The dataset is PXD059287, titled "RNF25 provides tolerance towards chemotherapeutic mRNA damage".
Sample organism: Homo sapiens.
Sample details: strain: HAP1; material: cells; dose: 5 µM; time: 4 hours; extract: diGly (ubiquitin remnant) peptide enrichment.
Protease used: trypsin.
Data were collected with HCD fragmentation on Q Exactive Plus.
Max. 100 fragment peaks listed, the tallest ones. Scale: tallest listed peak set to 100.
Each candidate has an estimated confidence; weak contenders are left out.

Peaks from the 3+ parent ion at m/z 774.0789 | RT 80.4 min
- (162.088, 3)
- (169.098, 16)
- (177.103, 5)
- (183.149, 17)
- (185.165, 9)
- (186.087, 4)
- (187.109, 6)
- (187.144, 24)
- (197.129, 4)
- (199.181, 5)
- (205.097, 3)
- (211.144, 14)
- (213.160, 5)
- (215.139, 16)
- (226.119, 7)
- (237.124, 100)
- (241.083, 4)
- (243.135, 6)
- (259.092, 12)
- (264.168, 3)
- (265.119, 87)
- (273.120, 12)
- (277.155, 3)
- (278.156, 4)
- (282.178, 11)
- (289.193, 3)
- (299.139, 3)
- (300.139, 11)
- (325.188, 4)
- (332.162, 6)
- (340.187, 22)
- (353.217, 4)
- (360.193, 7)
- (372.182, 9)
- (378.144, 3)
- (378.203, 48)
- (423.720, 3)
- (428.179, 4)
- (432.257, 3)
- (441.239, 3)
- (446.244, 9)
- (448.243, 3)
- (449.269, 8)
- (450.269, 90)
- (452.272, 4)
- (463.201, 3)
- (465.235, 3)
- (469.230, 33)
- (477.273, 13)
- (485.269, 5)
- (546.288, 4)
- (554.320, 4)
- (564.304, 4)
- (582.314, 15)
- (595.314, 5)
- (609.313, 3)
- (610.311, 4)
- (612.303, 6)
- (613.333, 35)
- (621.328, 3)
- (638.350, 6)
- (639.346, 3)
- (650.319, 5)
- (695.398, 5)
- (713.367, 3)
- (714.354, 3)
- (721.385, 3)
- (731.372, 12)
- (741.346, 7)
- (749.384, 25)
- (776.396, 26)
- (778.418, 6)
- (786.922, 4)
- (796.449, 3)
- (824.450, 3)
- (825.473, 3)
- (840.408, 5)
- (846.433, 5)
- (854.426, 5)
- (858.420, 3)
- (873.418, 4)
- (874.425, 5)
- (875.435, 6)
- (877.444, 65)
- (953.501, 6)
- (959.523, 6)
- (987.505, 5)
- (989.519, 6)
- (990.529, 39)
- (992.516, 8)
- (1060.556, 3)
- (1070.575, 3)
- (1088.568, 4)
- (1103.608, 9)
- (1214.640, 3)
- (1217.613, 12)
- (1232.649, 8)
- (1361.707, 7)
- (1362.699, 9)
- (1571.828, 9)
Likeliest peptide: TYLVSGQPLEEIITYYPAMK[Label:2H(4)] (99%)
Molecular formula: C108H162[2H]4N22O32S
Theoretical neutral mass: 2319.2010 Da
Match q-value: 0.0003
Protein: Prostaglandin E synthase 2 (PTGES2, Q9H7Z7)
Protein positions: 174-193
Taxon: Homo sapiens
Residues the ladder does not order: T1-Y2, M19-K20
Interpreted peaks: 237.124 -> a2, 450.269 -> y4, 265.119 -> b2, 877.444 -> y7, 378.203 -> b3, 990.529 -> y8, 613.333 -> y5, 469.230 -> int(PLEE), 776.396 -> y6, 749.384 -> b7, 187.144 -> int(IT-CO), 340.187 -> int(PLE), 183.149 -> int(PL-CO), 215.139 -> int(IT), 169.098 -> int(PA), 582.314 -> int(PLEEI), 211.144 -> int(PL), 477.273 -> b4, 731.372 -> b7-H2O, 1217.613 -> b11, 273.120 -> int(SGQ), 259.092 -> int(EE), 282.178 -> y2, 300.139 -> int(PAM), 185.165 -> int(LV-CO), 1571.828 -> y13, 1103.608 -> y9, 1362.699 -> y11 M+1, 1232.649 -> y10, 1361.707 -> y11, 360.193 -> b3-H2O, 226.119 -> int(QP), 243.135 -> int(LE), 959.523 -> b9, 187.109 -> int(VS), 332.162 -> int(YPA), 213.160 -> int(LV), 846.433 -> b8, 695.398 -> int(PLEEII), 1088.568 -> b10, 197.129 -> int(IT-H2O), 353.217 -> y3, 564.304 -> b5, 428.179 -> int(TYY), 186.087 -> int(GQ), 241.083 -> int(EE-H2O), 546.288 -> b5-H2O, 264.168 -> y2-H2O, 432.257 -> y4-H2O, 721.385 -> a7, 1214.640 -> y10-H2O, 277.155 -> int(YL), 463.201 -> int(YPAM), 621.328 -> b6